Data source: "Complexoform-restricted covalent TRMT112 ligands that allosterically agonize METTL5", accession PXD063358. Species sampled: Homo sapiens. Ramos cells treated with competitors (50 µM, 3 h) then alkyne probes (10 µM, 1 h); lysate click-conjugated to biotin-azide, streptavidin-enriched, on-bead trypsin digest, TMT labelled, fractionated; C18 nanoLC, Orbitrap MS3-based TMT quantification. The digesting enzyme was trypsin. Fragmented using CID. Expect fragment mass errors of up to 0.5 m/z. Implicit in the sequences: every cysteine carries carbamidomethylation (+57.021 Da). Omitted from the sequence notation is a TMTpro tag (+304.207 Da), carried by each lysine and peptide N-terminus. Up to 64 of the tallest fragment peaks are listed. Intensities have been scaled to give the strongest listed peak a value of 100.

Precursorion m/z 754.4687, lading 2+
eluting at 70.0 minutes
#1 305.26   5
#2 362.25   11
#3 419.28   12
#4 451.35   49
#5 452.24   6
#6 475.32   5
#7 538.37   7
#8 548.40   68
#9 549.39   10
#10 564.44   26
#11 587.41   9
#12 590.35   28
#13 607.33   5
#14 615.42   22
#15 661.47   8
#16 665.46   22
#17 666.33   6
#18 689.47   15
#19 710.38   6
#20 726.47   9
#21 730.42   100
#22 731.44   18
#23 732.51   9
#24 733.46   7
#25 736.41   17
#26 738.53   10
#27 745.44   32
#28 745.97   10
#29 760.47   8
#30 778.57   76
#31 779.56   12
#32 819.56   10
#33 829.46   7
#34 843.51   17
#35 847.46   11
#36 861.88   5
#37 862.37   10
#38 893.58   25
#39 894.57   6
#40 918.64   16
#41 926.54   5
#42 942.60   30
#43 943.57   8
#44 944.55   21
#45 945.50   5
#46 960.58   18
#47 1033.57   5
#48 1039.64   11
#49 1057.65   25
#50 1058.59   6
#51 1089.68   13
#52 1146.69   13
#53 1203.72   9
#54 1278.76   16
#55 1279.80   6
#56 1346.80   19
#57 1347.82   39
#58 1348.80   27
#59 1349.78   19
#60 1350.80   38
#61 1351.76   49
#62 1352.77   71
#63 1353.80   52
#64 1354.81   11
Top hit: GGPVDLTLK, 99%
Mods: only the fixed ones | Molecular formula: C56[13C]14H120N12[15N]4O19 | Matched intensity: 44% | Bond coverage: 7 of 8 | Precursor neutral mass: 1506.923 Da
Peak assignments: y1 +K at 451.35, y2 +L at 564.44, y3 +T at 665.46, y4 +L at 778.57, y5 +D at 893.58, y7 +PV at 1089.68, y8 +G at 1146.69, b1 +G at 362.25, b2 +G at 419.28, b4 +PV at 615.42, b5 +D at 730.42, b6 +L at 843.51, b7 +T at 944.55, b8 +L at 1057.65, b7-H2O at 926.54, b8-H2O at 1039.64, a4 at 587.41, prec-H2O^2 at 745.44, y1+i at 452.24, y3+i at 666.33, b5+i at 731.44, y4+i at 779.56, y5+i at 894.57, b7+i at 945.50, b8+i at 1058.59